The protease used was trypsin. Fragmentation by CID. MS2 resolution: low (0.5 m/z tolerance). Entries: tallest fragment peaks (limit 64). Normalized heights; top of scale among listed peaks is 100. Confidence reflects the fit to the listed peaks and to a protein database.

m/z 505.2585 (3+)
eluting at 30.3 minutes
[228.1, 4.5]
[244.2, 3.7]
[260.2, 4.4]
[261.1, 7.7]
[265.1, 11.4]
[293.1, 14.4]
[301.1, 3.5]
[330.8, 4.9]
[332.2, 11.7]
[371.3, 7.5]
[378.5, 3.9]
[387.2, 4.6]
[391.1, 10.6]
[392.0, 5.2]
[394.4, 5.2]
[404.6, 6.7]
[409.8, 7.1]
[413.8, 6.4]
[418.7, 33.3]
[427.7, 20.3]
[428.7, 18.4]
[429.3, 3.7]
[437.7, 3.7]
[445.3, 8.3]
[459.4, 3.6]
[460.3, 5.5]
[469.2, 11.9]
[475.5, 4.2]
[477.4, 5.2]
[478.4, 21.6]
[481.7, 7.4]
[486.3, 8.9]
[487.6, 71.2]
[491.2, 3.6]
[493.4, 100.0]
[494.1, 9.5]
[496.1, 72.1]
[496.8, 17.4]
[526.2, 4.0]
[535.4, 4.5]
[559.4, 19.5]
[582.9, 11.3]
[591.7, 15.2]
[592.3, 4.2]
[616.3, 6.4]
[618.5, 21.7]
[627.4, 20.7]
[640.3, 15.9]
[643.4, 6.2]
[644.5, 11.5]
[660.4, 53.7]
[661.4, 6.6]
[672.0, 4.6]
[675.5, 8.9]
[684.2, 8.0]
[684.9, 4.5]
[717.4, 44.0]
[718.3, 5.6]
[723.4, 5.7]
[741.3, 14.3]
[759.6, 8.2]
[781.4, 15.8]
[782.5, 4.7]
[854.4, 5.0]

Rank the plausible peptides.
AHGASTDTLTNIANK
ID confidence: 0.99
Close rivals: none

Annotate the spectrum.
660.4 y6+, 418.7 b9-H2O++, 618.5 b13-H2O++, 478.4 b10++, 627.4 b13++, 427.7 b9++, 559.4 y5+, 640.3 b7+, 741.3 b8+, 469.2 b10-H2O++, 332.2 y3+, 644.5 y13-H2O++, 582.9 b12-H2O++, 486.3 y9-H2O++, 675.5 b14-H2O++, 445.3 y4+, 684.2 b14++, 261.1 y2+, 371.3 b8++, 661.4 y6+ iso1, 723.4 b8-H2O+, 854.4 b9+, 330.8 y6++, 535.4 b11++, 437.7 y8++

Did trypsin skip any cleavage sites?
The peptide contains none.

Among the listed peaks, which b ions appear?
b7, b8, b9, b10, b11, b13 and b14.